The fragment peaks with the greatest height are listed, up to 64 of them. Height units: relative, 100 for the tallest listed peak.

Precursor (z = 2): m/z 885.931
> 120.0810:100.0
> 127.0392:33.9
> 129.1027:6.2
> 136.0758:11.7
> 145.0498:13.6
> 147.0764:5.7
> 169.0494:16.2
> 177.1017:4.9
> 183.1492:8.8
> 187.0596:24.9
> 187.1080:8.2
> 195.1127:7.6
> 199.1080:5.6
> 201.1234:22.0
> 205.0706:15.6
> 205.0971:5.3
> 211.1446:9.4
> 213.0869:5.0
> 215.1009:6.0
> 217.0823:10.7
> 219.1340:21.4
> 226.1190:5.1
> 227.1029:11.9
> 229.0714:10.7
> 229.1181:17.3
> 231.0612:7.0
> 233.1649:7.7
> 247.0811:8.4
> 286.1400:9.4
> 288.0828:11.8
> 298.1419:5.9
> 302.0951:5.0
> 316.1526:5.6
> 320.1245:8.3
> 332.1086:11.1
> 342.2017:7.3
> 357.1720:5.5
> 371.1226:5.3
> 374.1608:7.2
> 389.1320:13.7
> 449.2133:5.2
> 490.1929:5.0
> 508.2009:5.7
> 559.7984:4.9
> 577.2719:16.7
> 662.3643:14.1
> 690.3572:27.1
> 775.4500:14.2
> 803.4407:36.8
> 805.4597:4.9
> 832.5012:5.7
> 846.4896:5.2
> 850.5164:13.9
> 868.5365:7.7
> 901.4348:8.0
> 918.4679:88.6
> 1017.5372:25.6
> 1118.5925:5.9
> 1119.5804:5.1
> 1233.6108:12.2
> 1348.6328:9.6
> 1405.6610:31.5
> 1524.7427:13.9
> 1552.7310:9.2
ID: REYQLLDVTDDGFLS
Confidence: very strong, 99%
Could also be: none found
Mods: none; Theoretical neutral mass: 1769.8472 Da; Explained intensity: 68%; Termini: one end was not made by the enzyme; Order taken from the database: R1-Y3, L14-S15
Ion assignments: 219.1340 = y2; 449.2133 = b3; 577.2719 = b4; 690.3572 = b5; 803.4407 = b6; 918.4679 = b7; 1017.5372 = b8; 1118.5925 = b9; 559.7984 = b9²⁺; 1233.6108 = b10; 1348.6328 = b11; 1405.6610 = b12; 1552.7310 = b13; 201.1234 = y2-H2O; 901.4348 = b7-NH3; 662.3643 = a5; 775.4500 = a6; 1524.7427 = a13; 177.1017 = int(GF-CO); 187.1080 = int(DV-CO); 205.0971 = int(GF); 215.1009 = int(DV); 217.0823 = int(TD); 229.1181 = int(LD); 231.0612 = int(DD); 288.0828 = int(DDG); 298.1419 = int(DVT-H2O); 316.1526 = int(DVT); 320.1245 = int(DGF); 332.1086 = int(TDD); 342.2017 = int(LLD); 389.1320 = int(TDDG); 120.0810 = immonium F; 136.0758 = immonium Y

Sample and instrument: Sample conditions: organism: Alternaria alternata; material: resting conidia. The protease here was trypsin. Acquired on Q Exactive.